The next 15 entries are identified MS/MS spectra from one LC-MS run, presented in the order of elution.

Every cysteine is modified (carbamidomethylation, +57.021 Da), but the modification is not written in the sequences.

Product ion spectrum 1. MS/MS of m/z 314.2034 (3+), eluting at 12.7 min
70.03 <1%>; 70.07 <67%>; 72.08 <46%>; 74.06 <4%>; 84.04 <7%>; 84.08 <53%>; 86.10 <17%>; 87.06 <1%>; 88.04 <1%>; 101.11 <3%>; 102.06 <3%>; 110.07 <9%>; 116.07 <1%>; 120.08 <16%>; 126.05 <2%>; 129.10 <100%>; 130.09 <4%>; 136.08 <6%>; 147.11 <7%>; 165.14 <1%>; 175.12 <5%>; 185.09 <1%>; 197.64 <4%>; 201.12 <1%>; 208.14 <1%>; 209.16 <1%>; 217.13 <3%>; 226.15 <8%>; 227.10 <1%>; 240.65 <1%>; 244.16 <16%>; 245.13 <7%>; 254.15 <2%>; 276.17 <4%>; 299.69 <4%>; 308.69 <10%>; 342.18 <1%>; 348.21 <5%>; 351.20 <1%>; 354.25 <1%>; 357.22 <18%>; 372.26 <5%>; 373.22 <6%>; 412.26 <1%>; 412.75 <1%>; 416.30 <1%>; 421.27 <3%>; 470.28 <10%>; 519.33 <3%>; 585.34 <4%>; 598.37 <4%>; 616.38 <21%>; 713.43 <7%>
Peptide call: VKPPFKPK - almost certain
Peak identities: immonium P 70.07, immonium V 72.08, y1²⁺ 74.06, immonium K-NH3 84.08, immonium K 101.11, immonium F 120.08, y1-H2O 129.10, y1-NH3 130.09, y1 147.11, PF-CO internal 217.13, y2-H2O 226.15, y2 244.16, PF internal 245.13, b5-H2O²⁺ 276.17, y5²⁺ 308.69, PPF internal 342.18, y3-H2O 354.25, y6²⁺ 357.22, y3 372.26, PFK internal 373.22, y7-NH3²⁺ 412.75, y7²⁺ 421.27, KPPF internal 470.28, y4 519.33, y5 616.38, y6 713.43

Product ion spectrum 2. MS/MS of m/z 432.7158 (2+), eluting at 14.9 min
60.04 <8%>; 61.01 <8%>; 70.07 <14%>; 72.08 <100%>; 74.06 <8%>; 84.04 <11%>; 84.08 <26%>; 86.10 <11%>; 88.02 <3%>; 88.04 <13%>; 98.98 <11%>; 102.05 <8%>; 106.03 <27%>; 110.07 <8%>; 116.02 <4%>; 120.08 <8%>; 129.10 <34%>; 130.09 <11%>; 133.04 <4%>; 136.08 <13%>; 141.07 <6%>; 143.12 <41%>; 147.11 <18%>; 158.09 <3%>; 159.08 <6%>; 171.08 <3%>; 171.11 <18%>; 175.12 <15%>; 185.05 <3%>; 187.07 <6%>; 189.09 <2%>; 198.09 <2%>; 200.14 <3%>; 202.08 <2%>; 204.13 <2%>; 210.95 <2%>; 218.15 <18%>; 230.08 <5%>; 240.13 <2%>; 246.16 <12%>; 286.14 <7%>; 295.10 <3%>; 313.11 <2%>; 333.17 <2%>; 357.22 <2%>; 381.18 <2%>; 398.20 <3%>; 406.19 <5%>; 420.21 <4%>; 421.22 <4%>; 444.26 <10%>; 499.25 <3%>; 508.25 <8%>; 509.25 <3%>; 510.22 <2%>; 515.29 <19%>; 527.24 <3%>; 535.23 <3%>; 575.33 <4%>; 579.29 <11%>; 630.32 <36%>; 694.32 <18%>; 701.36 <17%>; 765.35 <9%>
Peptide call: VADASVM[Oxidation]R - almost certain
Peak identities: immonium S 60.04, immonium V 72.08, immonium D 88.04, a2 143.12, y1-NH3 158.09, b2 171.11, y1 175.12, b3 286.14, y3-CH4SO 357.22, y3 421.22, y4-CH4SO 444.26, y4 508.25, y5-CH4SO 515.29, y5 579.29, y6-CH4SO 630.32, y6 694.32, y7-CH4SO 701.36, y7 765.35

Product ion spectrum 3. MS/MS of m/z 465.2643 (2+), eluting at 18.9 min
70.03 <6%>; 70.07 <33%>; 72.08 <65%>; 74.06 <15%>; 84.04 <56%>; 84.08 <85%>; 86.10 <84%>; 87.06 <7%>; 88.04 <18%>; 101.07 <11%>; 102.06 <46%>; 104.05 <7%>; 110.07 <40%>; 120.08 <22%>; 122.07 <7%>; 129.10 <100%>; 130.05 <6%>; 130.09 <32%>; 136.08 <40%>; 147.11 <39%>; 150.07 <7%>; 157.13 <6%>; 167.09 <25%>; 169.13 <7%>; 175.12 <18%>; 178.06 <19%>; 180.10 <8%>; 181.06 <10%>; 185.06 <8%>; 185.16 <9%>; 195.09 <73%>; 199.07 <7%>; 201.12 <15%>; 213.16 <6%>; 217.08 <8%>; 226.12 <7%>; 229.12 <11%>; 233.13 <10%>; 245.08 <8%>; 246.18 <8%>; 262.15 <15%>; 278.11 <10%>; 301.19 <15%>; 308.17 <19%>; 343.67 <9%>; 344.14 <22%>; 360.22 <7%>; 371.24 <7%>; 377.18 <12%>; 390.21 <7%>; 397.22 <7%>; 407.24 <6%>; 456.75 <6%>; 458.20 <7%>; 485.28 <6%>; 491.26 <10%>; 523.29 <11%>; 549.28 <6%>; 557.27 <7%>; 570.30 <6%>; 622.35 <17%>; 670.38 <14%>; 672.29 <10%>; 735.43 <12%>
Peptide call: GHIVYNVK - almost certain
Peak identities: immonium V 72.08, immonium K-NH3 84.08, immonium L/I 86.10, immonium N 87.06, immonium H 110.07, y1-H2O 129.10, y1-NH3 130.09, immonium Y 136.08, y1 147.11, a2 167.09, IV-CO internal 185.16, b2 195.09, IV internal 213.16, y2 246.18, y4²⁺ 262.15, YN internal 278.11, b3 308.17, y3 360.22, VYN internal 377.18, b4 407.24, parent-NH3²⁺ 456.75, y4 523.29, b5 570.30, y5 622.35, y6 735.43

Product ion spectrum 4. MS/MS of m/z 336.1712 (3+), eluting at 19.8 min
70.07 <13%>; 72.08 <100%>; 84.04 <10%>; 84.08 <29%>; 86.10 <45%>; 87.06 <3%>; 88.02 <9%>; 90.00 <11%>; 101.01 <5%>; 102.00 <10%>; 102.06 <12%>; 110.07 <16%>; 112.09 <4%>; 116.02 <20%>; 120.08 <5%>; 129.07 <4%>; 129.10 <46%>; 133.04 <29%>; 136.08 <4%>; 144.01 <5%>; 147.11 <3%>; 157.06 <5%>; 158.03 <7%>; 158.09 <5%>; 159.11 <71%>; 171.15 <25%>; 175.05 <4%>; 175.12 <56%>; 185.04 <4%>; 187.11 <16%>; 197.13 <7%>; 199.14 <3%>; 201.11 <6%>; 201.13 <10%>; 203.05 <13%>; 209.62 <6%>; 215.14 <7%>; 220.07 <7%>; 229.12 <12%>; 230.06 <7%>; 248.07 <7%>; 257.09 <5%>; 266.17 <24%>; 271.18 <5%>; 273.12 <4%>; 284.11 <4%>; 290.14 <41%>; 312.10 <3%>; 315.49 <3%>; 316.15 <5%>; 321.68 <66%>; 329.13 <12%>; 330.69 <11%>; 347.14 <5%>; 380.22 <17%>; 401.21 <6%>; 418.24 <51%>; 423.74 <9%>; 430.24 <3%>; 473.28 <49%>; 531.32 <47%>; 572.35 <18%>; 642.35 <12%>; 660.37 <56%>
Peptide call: CSVELKDR - almost certain
Peak identities: immonium V 72.08, immonium E-H2O 84.04, immonium K-NH3 84.08, immonium L/I 86.10, immonium E 102.06, immonium R-NH3 112.09, a1 133.04, y1-NH3 158.09, SV-CO internal 159.11, y1 175.12, SV internal 187.11, y3-NH3²⁺ 201.11, y3²⁺ 209.62, a2 220.07, VE internal 229.12, b2-H2O 230.06, b2 248.07, y4²⁺ 266.17, y2-NH3 273.12, y2 290.14, SVE internal 316.15, y5-H2O²⁺ 321.68, b3-H2O 329.13, y5²⁺ 330.69, b3 347.14, y6²⁺ 380.22, y3-NH3 401.21, y3 418.24, y7²⁺ 423.74, y4 531.32, y5-H2O 642.35, y5 660.37

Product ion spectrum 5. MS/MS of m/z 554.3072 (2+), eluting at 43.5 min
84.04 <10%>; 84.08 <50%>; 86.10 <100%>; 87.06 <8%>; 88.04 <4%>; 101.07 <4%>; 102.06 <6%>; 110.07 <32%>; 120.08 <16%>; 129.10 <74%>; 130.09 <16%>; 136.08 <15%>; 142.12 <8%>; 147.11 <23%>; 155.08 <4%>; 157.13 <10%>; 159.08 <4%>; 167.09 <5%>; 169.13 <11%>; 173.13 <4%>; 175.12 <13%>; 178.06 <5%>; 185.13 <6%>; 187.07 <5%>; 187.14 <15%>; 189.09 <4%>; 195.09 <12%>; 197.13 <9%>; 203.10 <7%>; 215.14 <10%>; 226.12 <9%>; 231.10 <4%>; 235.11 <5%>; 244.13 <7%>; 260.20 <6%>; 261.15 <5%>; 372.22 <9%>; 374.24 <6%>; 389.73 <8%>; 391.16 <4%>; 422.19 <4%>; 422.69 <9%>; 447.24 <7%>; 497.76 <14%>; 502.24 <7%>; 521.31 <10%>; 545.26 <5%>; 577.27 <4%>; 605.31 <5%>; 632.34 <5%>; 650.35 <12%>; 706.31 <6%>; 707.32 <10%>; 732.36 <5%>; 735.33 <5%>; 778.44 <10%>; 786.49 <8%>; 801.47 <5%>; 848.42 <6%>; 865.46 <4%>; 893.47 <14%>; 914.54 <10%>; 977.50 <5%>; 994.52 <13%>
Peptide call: ITDKEFNIK - almost certain
Peak identities: immonium E-H2O 84.04, immonium K-NH3 84.08, immonium L/I 86.10, immonium N 87.06, immonium D 88.04, immonium E 102.06, immonium F 120.08, y1-H2O 129.10, y1-NH3 130.09, y1 147.11, a2 187.14, b2-H2O 197.13, b2 215.14, DK internal 244.13, y2 260.20, y4²⁺ 261.15, y3 374.24, y6²⁺ 389.73, EFN internal 391.16, y7²⁺ 447.24, y8²⁺ 497.76, y4 521.31, y5-H2O 632.34, y5 650.35, y6 778.44, b7 848.42, y7 893.47, y8-NH3 977.50, y8 994.52

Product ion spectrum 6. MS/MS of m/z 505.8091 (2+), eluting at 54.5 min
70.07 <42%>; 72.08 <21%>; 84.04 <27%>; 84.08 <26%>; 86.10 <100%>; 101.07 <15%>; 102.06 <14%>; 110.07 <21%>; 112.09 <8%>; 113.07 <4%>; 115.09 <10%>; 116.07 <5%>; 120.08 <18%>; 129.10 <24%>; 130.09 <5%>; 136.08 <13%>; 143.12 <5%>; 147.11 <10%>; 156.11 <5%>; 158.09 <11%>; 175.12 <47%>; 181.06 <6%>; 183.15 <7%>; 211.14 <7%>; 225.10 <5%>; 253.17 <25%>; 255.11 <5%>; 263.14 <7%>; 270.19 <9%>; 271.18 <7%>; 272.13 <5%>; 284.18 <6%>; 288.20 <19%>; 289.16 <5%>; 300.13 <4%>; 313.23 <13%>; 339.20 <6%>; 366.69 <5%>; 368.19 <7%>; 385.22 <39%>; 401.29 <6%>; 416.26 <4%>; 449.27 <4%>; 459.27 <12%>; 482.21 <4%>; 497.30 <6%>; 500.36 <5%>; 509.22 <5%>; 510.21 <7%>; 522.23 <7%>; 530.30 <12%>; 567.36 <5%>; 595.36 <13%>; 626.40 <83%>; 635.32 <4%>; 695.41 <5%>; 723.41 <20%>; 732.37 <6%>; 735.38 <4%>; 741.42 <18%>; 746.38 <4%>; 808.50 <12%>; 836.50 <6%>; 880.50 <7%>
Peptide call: LRDPLQLR - almost certain
Peak identities: immonium P 70.07, immonium Q-NH3 84.04, immonium L/I 86.10, immonium Q 101.07, immonium R-NH3 112.09, y1-NH3 158.09, y1 175.12, PL-CO internal 183.15, PL internal 211.14, b2-NH3 253.17, b2 270.19, y2-NH3 271.18, RD internal 272.13, y2 288.20, PLQ internal 339.20, b3-NH3 368.19, b3 385.22, y3 416.26, y7²⁺ 449.27, parent-NH3²⁺ 497.30, a5 567.36, b5 595.36, y5 626.40, a6 695.41, b6 723.41, y6 741.42, a7 808.50, b7 836.50, y7-NH3 880.50

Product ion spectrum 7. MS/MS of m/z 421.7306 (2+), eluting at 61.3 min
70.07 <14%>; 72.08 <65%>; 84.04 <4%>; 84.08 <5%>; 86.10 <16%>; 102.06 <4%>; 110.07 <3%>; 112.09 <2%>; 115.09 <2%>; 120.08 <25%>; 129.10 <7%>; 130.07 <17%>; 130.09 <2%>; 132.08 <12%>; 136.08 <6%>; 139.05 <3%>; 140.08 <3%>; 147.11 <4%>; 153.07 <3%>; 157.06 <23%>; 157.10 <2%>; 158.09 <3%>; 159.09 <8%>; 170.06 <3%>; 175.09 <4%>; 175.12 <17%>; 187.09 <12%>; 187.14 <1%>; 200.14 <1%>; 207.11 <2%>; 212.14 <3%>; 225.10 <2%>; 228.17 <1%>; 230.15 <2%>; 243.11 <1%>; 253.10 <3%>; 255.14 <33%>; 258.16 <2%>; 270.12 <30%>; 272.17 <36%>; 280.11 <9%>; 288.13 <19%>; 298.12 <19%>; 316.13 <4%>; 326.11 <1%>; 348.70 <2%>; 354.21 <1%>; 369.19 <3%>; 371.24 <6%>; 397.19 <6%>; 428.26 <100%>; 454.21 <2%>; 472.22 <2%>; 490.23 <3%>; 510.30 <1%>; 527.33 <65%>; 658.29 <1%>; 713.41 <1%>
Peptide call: EWVGVPR - almost certain
Peak identities: immonium P 70.07, immonium V 72.08, immonium E-H2O 84.04, a1 102.06, immonium R-NH3 112.09, VG-CO internal 129.10, VG internal 157.10, y1-NH3 158.09, immonium W 159.09, y1 175.12, y2-NH3 255.14, y2 272.17, a2 288.13, b2-H2O 298.12, b2 316.13, y6-NH3²⁺ 348.70, y3-NH3 354.21, y3 371.24, b3-H2O 397.19, y4 428.26, b4-H2O 454.21, b4 472.22, y5-NH3 510.30, y5 527.33, y6 713.41

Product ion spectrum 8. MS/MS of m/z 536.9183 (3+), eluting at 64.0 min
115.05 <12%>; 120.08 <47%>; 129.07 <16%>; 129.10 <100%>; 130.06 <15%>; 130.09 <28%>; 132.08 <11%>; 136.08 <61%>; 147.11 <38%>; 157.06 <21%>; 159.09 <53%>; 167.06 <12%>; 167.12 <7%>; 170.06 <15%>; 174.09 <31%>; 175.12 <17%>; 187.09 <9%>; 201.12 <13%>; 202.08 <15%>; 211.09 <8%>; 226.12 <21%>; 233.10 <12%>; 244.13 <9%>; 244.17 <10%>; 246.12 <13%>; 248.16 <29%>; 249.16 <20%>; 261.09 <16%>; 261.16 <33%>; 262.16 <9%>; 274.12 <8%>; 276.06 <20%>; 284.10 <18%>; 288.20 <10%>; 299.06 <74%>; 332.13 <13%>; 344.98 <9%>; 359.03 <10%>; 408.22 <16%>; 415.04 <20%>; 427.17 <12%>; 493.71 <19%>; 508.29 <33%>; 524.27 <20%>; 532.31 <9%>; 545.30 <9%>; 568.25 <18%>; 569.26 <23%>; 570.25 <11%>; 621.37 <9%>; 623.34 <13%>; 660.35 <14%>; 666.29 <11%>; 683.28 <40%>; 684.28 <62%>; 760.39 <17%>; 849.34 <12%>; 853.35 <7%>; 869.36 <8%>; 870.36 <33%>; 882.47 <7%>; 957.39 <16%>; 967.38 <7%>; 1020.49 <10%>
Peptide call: KMEAEMEHVFETK - almost certain
Peak identities: immonium F 120.08, y1-H2O 129.10, y1-NH3 130.09, y1 147.11, y2 248.16, b8²⁺ 493.71, y4 524.27, y5 623.34, y11-H2O²⁺ 666.29, y6 760.39, b7 849.34, y8 1020.49

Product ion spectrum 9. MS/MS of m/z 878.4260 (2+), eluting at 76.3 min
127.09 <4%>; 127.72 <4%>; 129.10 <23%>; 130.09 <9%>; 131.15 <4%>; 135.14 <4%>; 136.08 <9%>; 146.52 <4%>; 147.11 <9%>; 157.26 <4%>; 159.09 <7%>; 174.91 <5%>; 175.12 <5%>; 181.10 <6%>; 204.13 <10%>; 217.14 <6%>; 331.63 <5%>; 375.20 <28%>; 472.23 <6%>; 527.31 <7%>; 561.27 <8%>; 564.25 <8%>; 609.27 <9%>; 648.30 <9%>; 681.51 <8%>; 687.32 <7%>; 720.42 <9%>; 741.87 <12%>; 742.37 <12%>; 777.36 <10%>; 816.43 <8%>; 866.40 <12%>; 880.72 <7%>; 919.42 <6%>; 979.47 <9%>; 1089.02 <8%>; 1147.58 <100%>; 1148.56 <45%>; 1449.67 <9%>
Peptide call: WSPTHPALFASADGNGK - almost certain
Peak identities: y1-H2O 129.10, y1-NH3 130.09, y1 147.11, immonium W 159.09, y2 204.13, y4 375.20, y6 561.27, b5 609.27, y7 648.30, y15²⁺ 741.87, y15²⁺ isotope 742.37, b7 777.36, y9 866.40, y10 979.47, y12 1147.58

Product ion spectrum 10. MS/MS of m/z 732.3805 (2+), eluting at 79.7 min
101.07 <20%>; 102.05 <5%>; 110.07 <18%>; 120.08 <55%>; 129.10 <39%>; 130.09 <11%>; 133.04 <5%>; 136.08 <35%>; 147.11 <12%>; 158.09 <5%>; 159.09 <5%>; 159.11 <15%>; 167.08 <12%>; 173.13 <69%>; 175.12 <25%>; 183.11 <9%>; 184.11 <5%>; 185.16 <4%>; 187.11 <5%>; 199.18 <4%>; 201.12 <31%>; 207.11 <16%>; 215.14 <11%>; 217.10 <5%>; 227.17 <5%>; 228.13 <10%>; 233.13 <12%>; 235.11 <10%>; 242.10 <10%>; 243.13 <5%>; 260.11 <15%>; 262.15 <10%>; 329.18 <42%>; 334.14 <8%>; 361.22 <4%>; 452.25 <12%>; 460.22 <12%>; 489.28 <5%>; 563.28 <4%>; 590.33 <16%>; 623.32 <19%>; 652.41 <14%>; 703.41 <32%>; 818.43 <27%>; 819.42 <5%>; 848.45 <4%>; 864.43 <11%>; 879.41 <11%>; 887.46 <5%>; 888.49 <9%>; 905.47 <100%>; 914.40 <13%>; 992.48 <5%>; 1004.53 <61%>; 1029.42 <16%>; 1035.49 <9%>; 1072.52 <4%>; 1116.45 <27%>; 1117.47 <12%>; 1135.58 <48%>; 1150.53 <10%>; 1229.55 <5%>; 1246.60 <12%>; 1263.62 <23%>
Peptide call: TVQMVSDLTQVSR - almost certain
Peak identities: immonium Q 101.07, y1-NH3 158.09, VS-CO internal 159.11, a2 173.13, y1 175.12, b2-H2O 183.11, VS internal 187.11, b2 201.12, LT internal 215.14, VQ internal 228.13, QM internal 260.11, y2 262.15, b3 329.18, y3 361.22, b4 460.22, y4 489.28, y5 590.33, y11-H2O²⁺ 623.32, y6 703.41, y7 818.43, y8-H2O 887.46, y8 905.47, y9 1004.53, y10 1135.58, y11-NH3 1246.60, y11 1263.62

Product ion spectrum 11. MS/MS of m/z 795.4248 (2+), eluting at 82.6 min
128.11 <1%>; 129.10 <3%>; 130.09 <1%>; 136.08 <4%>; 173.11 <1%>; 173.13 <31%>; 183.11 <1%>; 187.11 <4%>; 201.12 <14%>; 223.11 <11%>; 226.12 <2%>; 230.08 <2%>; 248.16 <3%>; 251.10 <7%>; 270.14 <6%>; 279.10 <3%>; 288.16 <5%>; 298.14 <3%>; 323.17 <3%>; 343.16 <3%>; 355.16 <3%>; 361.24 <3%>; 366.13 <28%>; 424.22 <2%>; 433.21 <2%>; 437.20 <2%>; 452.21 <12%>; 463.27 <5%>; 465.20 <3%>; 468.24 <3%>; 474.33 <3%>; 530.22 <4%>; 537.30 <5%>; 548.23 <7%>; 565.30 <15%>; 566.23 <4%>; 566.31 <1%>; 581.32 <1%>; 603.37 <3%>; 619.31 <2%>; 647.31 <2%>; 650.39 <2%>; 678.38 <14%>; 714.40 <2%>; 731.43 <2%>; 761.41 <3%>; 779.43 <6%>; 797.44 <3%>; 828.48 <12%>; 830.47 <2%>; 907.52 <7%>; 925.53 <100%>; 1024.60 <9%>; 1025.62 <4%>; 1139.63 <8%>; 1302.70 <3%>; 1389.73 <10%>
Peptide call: TVSYDVPPQEILTK - almost certain
Peak identities: y1-H2O 129.10, y1-NH3 130.09, immonium Y 136.08, a2 173.13, b2-H2O 183.11, VS internal 187.11, b2 201.12, SY-CO internal 223.11, PQ internal 226.12, y2 248.16, SY internal 251.10, b3-H2O 270.14, YD internal 279.10, b3 288.16, PPQ internal 323.17, PQE internal 355.16, y3 361.24, SYD internal 366.13, b4-H2O 433.21, PPQE internal 452.21, y8²⁺ 463.27, VSYD internal 465.20, PQEI internal 468.24, y4 474.33, b5-H2O 548.23, PPQEI internal 565.30, y5 603.37, b6-H2O 647.31, PPQEIL internal 678.38, y6-NH3 714.40, y6 731.43, y7 828.48, y8-H2O 907.52, y8 925.53, y9 1024.60, y10 1139.63, y11 1302.70, y12 1389.73

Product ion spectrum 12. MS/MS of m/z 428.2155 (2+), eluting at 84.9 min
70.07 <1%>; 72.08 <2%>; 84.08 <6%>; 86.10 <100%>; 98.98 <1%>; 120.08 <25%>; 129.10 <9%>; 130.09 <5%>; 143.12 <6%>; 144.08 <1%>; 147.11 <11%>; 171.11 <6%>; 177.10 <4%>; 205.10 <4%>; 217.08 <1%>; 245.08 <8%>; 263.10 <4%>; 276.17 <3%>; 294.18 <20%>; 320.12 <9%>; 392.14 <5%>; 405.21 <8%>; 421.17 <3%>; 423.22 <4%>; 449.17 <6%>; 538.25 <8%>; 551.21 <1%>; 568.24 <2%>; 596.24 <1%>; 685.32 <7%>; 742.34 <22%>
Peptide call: LGFDEFK - almost certain
Peak identities: immonium K-NH3 84.08, immonium L/I 86.10, immonium F 120.08, y1-H2O 129.10, y1-NH3 130.09, a2 143.12, y1 147.11, b2 171.11, GF-CO internal 177.10, GF internal 205.10, DE-CO internal 217.08, DE internal 245.08, FD internal 263.10, y2-H2O 276.17, y2 294.18, GFD internal 320.12, FDE internal 392.14, y3-H2O 405.21, y3 423.22, GFDE internal 449.17, y4 538.25, y5 685.32, y6 742.34

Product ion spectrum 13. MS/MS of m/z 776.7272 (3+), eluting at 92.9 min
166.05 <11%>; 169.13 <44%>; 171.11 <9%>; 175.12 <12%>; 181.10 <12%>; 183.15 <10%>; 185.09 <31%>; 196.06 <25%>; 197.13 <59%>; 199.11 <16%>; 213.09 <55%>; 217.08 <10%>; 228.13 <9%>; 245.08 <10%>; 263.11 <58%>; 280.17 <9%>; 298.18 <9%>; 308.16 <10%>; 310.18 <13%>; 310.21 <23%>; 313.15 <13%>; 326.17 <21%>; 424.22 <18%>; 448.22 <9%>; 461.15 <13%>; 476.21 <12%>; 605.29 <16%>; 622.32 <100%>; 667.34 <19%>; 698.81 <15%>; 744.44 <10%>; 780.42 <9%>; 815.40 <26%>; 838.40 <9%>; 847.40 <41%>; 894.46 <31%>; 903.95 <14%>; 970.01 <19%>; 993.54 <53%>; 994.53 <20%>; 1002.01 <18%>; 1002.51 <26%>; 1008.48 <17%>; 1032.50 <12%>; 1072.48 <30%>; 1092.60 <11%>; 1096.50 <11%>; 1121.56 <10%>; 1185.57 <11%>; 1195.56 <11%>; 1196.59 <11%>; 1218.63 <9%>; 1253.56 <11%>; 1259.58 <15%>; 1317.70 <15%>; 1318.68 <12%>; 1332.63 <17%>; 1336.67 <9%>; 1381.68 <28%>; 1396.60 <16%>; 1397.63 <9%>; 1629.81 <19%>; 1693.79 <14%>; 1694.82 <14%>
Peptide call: DPIPVLPTVHYNM[Oxidation]GGVPTNYK - almost certain
Peak identities: a2 185.09, b2 213.09, a3 298.18, b3-H2O 308.16, y2 310.18, IPV internal 310.21, PTN internal 313.15, b3 326.17, y3 424.22, PTNY internal 476.21, y5-NH3 605.29, y5 622.32, y12²⁺ 698.81, y15-CH4SO²⁺ 815.40, y15-H2O²⁺ 838.40, y15²⁺ 847.40, y16²⁺ 903.95, y18-CH4SO²⁺ 970.01, y18²⁺ 1002.01, y18²⁺ isotope 1002.51, y10-CH4SO 1032.50, y10 1096.50, y11 1259.58, y12-CH4SO 1332.63, y15-CH4SO 1629.81, y15 1693.79

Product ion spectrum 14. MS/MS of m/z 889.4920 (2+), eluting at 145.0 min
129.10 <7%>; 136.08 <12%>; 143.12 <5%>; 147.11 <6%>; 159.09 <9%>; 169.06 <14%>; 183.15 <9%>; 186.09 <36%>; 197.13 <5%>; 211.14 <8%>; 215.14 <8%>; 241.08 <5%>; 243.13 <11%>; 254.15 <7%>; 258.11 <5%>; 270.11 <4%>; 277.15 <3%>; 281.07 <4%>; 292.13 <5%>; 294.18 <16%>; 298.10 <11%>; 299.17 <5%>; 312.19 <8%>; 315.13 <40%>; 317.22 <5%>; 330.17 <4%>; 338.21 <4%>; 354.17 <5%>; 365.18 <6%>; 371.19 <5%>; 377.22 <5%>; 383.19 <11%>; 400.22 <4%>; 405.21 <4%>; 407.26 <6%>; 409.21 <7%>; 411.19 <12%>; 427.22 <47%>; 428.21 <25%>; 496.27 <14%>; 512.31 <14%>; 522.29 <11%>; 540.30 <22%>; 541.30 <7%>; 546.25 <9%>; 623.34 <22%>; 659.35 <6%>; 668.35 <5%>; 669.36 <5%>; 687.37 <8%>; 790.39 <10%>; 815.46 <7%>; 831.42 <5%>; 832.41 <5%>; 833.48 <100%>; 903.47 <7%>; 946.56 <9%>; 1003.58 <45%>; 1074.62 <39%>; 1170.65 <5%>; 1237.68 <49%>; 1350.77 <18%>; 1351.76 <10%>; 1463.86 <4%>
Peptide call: GQELLYAGIPITDIFK - almost certain
Peak identities: y1-H2O 129.10, immonium Y 136.08, y1 147.11, b2-NH3 169.06, IP-CO internal 183.15, b2 186.09, IT-H2O internal 197.13, IP internal 211.14, IT internal 215.14, EL internal 243.13, QE internal 258.11, y2-NH3 277.15, YAG internal 292.13, y2 294.18, b3-NH3 298.10, PIT internal 312.19, b3 315.13, ITD internal 330.17, QEL internal 371.19, a4 400.22, LYAG internal 405.21, y3 407.26, b4-NH3 411.19, PITD internal 427.22, b4 428.21, y4 522.29, PITDI internal 540.30, b5 541.30, y5 623.34, PITDIF internal 687.37, y7-H2O 815.46, b8 832.41, y7 833.48, y8 946.56, y9 1003.58, y10 1074.62, y11 1237.68, y12 1350.77

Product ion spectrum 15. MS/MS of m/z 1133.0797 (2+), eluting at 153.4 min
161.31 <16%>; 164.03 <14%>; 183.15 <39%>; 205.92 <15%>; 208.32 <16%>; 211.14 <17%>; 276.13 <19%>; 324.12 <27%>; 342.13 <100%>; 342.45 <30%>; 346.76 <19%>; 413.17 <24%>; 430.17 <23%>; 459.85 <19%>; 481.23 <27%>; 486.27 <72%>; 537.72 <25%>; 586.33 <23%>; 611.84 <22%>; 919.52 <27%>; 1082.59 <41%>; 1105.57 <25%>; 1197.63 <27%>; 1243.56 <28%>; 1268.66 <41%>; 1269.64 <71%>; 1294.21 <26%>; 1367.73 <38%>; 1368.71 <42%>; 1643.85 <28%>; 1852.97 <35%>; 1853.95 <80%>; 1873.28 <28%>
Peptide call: DPEAPIFQVADYGLVQDLFK - highly likely
Peak identities: b3-H2O 324.12, b3 342.13, b4 413.17, PIFQ internal 486.27, y8 919.52, y9 1082.59, y10 1197.63, y11 1268.66, y12 1367.73, y16 1852.97

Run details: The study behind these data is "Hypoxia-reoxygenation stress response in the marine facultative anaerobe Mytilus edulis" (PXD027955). This one is from Mytilus edulis. Sample conditions: material: digestive gland mitochondria; extract: phosphoprotein enrichment; treatment: hypoxia-reoxygenation (10 min anoxia, 15 min reoxygenation). Proteolysis was carried out with trypsin. The mass spectrometer was Q Exactive.